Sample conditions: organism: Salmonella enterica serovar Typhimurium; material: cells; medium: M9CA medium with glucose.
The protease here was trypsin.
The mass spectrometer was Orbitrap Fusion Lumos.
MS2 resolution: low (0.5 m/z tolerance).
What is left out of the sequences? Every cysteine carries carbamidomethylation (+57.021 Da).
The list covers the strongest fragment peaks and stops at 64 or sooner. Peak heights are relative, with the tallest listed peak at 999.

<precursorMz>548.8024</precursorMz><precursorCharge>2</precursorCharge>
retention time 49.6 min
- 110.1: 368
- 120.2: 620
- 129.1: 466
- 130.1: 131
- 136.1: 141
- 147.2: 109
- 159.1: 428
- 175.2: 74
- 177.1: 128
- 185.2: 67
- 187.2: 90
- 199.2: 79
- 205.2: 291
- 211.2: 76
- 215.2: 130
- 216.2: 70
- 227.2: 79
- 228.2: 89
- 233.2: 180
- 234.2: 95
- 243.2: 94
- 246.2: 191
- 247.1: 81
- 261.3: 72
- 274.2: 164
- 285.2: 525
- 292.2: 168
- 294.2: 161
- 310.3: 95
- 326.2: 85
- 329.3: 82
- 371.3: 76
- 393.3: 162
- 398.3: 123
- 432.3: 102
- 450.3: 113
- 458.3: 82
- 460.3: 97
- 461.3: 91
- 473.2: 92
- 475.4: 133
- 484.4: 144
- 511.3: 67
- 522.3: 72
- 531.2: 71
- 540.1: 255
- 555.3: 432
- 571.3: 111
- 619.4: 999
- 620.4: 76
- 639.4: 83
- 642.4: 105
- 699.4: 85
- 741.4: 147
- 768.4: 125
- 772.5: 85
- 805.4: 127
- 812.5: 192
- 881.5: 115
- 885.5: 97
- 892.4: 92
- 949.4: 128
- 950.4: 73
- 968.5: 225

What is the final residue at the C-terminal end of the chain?
E, that is, glutamate.

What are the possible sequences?
#1 KSIEQLLHE (prob. 99%)

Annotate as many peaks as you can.
110.1	imm. H
199.2	b2-NH3
285.2	y2
329.3	b3
398.3	y3
458.3	b4
511.3	y4
540.1	parent-H2O^2
639.4	y5
699.4	b6
768.4	y6
812.5	b7
881.5	y7
949.4	b8
968.5	y8